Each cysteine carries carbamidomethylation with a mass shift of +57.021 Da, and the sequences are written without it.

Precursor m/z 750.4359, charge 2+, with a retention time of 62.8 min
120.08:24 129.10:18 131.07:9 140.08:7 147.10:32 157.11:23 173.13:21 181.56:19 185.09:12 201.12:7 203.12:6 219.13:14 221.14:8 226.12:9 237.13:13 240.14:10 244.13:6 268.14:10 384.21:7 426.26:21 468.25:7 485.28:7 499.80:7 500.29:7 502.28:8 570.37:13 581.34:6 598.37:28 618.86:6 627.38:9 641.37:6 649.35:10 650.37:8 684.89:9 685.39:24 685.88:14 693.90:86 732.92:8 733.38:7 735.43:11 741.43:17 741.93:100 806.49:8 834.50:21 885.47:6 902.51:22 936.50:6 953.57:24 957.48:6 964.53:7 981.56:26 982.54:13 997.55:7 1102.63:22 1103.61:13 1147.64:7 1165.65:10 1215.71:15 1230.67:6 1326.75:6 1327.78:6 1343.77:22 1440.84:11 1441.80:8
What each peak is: 219.13 (y_2), 502.28 (y_5), 649.35 (y_6), 902.51 (y_8), 1102.63 (y_10), 1215.71 (y_11), 1343.77 (y_12), 485.28 (b_4), 598.37 (b_5), 426.26 (b_7²⁺), 499.80 (b_8²⁺), 641.37 (b_11²⁺), 684.89 (b_12²⁺), 201.12 (y_2-H2O), 885.47 (y_8-NH3), 1326.75 (y_12-NH3), 268.14 (b_2-NH3), 468.25 (b_4-NH3), 581.34 (b_5-NH3), 834.50 (b_7-NH3), 981.56 (b_8-NH3), 1165.65 (b_10-NH3), 570.37 (a_5), 741.43 (precursor-H2O²⁺), 741.93 (precursor-NH3²⁺), 185.09 (int. PS), 120.08 (imm F)
Plausible peptides:
1. RQLSLPRFPSVSL [almost certain, 99%]
Formula: C68H114N20O18
Calculated monoisotopic mass: 1498.8620 Da
Mass error: -3.2 ppm
Backbone bonds with an ion: 9 of 12
Order not fixed by the main ion series: P6-R7, P9-V11

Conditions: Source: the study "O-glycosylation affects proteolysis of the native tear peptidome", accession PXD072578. The sample was obtained from Homo sapiens. Sample details: material: tear fluid; extract: endogenous peptides (10 kDa filtrate). Enzyme field: none; sample not digested. Instrument: Orbitrap Eclipse (fragmentation by HCD).